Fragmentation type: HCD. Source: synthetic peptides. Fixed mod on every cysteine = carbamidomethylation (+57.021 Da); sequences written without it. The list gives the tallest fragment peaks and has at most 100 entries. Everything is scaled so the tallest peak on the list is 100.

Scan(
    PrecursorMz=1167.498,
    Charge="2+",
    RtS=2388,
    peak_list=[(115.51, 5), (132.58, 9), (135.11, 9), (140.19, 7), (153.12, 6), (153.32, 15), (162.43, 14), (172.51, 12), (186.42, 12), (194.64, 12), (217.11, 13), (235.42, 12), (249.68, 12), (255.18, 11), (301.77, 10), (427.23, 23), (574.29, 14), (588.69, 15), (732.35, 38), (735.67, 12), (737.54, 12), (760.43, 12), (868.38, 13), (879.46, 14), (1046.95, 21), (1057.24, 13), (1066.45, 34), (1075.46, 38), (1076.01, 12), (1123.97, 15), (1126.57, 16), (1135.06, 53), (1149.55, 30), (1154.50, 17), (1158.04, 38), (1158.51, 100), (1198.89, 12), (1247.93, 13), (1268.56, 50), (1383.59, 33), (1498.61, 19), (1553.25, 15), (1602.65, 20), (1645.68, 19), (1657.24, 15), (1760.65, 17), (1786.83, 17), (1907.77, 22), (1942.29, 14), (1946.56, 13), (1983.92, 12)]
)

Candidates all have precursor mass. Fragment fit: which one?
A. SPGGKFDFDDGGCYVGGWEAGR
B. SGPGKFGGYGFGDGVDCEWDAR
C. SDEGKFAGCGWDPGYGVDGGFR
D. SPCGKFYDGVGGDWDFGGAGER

SPGGKFDFDDGGCYVGGWEAGR, choice A.

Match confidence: almost certain, 99%
Peak annotations:
- y7, 732.35
- y10, 1154.50
- y12, 1268.56
- y13, 1383.59
- y14, 1498.61
- y15, 1645.68
- y17, 1907.77
- y19 2+, 1046.95
- y20 2+, 1075.46
- y21 2+, 1123.97
- b5, 427.23
- b6, 574.29
- b10, 1066.45
- b15, 1602.65
- precursor-H2O 2+, 1158.51